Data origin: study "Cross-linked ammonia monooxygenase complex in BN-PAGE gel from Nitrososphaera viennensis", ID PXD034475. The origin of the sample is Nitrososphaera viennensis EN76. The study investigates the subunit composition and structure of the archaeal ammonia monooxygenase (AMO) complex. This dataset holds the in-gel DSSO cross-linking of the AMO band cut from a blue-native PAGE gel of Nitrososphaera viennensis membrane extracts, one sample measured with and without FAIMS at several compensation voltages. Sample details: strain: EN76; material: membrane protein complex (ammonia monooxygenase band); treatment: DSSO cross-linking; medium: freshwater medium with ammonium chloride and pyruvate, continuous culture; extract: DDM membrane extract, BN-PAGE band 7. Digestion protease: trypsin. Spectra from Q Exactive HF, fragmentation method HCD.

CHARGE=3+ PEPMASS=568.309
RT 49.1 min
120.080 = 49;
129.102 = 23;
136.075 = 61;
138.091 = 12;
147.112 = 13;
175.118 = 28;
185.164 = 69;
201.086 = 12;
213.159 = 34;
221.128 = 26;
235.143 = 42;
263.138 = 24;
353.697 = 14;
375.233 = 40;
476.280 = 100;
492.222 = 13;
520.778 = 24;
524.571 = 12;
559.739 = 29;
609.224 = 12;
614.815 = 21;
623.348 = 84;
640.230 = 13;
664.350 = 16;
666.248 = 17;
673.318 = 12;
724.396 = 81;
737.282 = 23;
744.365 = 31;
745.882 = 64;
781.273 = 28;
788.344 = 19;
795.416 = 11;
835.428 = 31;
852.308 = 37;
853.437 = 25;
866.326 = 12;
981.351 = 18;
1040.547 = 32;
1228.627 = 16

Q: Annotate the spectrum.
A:
* 147.11 = y1 +K
* 138.09 = y3++ +AG
* 744.37 = y7
* 1040.55 = y10 +PAK
* 520.78 = y10++
* 1228.63 = y12 +ST
* 614.82 = y12++
* 664.35 = y13++ +V
* 745.88 = y14++ +Y
* 795.42 = y15++ +V
* 213.16 = b2 +IV
* 129.10 = y1-H2O
* 185.16 = a2
* 136.08 = imm. Y

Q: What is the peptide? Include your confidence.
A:
1. IVYVSTPAKPEGWAGK [0.99]

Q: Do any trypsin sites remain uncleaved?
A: None were missed.

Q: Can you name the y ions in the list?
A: y1, y3, y7, y10, y12, y13, y14 and y15.

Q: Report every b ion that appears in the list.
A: b2.